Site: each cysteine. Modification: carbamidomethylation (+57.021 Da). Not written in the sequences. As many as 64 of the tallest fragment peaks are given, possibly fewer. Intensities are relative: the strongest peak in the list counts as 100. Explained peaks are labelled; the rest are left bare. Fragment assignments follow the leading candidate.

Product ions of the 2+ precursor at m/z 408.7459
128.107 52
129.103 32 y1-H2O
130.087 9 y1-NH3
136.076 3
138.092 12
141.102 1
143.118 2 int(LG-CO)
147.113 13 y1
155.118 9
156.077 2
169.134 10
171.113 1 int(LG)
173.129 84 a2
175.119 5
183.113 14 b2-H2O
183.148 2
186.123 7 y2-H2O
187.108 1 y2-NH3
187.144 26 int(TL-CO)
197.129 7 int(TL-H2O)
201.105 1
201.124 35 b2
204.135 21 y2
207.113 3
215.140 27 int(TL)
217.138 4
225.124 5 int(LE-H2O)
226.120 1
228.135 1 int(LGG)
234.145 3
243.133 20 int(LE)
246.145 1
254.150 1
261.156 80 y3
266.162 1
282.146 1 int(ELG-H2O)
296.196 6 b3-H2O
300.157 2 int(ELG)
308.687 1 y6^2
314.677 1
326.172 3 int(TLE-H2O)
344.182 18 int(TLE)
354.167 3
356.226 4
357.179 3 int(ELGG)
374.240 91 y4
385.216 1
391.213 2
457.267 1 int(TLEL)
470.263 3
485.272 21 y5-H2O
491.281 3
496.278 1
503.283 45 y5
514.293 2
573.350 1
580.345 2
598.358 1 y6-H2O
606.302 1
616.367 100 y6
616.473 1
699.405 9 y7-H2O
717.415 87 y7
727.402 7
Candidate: VTLELGGK
Probability correct: 0.99
Runners-up: none close
Molecular formula: C36H65N9O12 | Intensity explained: 84% | Backbone bonds with an ion: 7 of 7 | Observed mass: 815.477 Da

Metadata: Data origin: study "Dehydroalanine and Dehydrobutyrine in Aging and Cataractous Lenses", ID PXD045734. The sample was prepared from Homo sapiens. The sample: material: lens fiber cells; extract: urea-soluble fraction; lens region: inner nucleus. Peptides were produced with trypsin as the protease. Instrument: Q Exactive (fragmentation by HCD).